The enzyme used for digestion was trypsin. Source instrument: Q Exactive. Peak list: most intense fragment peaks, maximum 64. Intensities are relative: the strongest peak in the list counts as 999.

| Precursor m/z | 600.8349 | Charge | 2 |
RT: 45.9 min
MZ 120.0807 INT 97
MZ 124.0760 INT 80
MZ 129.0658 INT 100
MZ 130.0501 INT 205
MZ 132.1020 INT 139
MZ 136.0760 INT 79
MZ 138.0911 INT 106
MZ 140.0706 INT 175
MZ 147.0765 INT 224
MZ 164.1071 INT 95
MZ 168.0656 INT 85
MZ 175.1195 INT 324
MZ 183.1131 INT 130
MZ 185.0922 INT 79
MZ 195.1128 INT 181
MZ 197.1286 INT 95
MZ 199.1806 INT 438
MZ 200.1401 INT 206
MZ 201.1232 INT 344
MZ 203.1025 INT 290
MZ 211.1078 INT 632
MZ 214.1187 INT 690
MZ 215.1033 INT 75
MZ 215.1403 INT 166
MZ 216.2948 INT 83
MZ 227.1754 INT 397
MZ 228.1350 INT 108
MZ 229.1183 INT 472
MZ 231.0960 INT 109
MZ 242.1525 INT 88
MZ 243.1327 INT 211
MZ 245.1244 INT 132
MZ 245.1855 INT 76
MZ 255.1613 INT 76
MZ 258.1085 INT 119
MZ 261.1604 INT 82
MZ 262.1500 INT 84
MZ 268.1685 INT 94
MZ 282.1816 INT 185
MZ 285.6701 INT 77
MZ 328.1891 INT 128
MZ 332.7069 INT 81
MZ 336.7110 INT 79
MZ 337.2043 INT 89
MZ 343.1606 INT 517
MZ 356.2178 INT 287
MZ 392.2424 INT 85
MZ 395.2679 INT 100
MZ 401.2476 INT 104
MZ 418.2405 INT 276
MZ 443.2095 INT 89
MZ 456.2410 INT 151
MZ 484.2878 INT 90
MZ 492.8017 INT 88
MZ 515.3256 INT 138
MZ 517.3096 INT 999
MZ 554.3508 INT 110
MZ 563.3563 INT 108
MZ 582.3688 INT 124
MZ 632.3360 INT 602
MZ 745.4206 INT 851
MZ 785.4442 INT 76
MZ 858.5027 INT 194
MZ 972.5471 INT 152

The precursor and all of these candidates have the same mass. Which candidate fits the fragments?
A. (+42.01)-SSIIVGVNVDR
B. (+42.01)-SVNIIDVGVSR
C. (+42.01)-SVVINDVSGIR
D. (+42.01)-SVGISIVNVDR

(+42.01)-SVNIIDVGVSR, option B.

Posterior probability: 99%
Identified fragments: 130.0501: b1 | 175.1195: y1 | 199.1806: int(II-CO) | 200.1401: int(NI-CO) | 201.1232: a2 | 211.1078: b2-H2O | 214.1187: int(VN) | 215.1033: int(DV) | 227.1754: int(II) | 228.1350: int(NI) | 229.1183: b2 | 245.1244: y2-NH3 | 262.1500: y2 | 328.1891: int(IDV) | 343.1606: b3 | 418.2405: y4 | 456.2410: b4 | 517.3096: y5 | 632.3360: y6 | 745.4206: y7 | 858.5027: y8 | 972.5471: y9